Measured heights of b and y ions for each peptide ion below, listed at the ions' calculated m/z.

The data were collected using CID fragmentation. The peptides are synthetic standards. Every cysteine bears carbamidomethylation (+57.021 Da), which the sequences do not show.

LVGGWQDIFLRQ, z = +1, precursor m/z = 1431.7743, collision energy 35
416.262/1 = y3
513.282/2 = b5
563.330/8 = y4
641.341/4 = b6
676.414/100 = y5
756.367/8 = b7
791.441/10 = y6
869.452/7 = b8
919.500/3 = y7
1016.520/9 = b9
1105.579/5 = y8
1129.604/5 = b10
1162.600/10 = y9
1219.622/16 = y10
1285.705/90 = b11
1318.690/3 = y11

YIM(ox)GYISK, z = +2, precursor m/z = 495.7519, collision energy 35
234.145/5 = y2
277.155/22 = b2
347.229/4 = y3
357.678/2 = y6++
414.220/10 = y7++
424.190/14 = b3
481.212/2 = b4
510.292/1 = y4
567.314/30 = y5
644.275/4 = b5
714.349/100 = y6
757.359/4 = b6
827.433/4 = y7
844.391/2 = b7

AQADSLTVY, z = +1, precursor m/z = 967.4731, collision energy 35
386.167/5 = b4
582.313/3 = y5
586.283/11 = b6
687.331/10 = b7
697.340/2 = y6
768.377/78 = y7
786.399/100 = b8